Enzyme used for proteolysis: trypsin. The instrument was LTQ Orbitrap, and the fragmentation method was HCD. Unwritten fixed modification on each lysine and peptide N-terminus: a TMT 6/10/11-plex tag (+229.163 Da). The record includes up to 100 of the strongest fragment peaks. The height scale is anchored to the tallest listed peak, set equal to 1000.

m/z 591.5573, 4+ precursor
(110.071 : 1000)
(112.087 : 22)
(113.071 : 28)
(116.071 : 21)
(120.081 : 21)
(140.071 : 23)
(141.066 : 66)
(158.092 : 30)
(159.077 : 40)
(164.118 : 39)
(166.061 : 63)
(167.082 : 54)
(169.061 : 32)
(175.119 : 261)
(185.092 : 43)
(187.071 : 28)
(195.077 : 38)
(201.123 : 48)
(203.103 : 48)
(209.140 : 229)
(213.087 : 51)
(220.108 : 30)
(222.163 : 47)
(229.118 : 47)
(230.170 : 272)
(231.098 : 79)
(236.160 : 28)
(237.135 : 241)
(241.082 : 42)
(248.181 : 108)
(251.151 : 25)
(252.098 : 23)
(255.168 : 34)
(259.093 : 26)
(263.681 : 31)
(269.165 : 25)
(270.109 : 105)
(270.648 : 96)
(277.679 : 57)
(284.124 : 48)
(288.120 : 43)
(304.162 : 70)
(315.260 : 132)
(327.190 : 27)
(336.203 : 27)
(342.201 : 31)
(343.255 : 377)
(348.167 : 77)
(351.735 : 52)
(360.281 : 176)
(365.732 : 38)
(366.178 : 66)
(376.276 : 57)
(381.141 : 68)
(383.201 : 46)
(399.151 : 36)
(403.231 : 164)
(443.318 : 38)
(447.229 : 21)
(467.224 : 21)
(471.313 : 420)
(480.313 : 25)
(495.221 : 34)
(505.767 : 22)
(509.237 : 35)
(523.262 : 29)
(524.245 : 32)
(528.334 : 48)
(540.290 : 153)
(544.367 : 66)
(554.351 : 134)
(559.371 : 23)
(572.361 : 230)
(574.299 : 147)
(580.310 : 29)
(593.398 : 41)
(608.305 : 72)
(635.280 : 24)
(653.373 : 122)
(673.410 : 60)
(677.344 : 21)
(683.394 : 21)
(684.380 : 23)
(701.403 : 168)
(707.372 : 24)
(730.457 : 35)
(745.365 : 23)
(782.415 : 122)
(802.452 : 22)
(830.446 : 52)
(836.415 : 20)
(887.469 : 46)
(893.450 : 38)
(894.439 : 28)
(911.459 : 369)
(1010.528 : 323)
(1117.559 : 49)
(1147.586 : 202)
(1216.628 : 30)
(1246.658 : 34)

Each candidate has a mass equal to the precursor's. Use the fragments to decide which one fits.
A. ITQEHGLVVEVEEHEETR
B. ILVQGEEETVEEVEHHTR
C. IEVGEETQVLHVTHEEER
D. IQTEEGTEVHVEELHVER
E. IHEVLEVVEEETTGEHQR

(D)

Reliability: 0.99
Fragment annotation: 110.071 imm H, 112.087 imm R-17, 141.066 GT-18 internal, 158.092 y1-17, 159.077 GT internal, 169.061 EG-18 internal, 175.119 y1, 187.071 EG internal, 201.123 EV-28 internal, 203.103 TE-28 internal, 209.140 VH-28 internal, 213.087 TE-18 internal, 229.118 EV internal, 230.170 cleaved tag, 231.098 TE internal, 237.135 VH internal, 241.082 EE-18 internal, 251.151 LH internal, 259.093 EE internal, 270.109 EGT-18 internal, 270.648 y4(2+), 288.120 EGT internal, 304.162 y2, 315.260 a1, 327.190 y5(2+), 336.203 VHV internal, 343.255 b1, 348.167 EVH-18 internal, 366.178 EVH internal, 383.201 y9(3+), 403.231 y3, 443.318 a2, 447.229 y7-18(2+), 467.224 TEVH internal, 471.313 b2, 495.221 HVEE internal, 505.767 y8(2+), 509.237 EELH internal, 523.262 y4-17, 540.290 y4, 544.367 a3, 554.351 b3-18, 572.361 b3, 574.299 y9(2+), 653.373 y5, 673.410 a4, 677.344 b10(2+), 683.394 b4-18, 684.380 b4-17, 701.403 b4, 782.415 y6, 802.452 a5, 830.446 b5, 887.469 b6, 893.450 y7-18, 894.439 y7-17, 911.459 y7, 1010.528 y8, 1117.559 b8, 1147.586 y9, 1216.628 b9, 1246.658 y10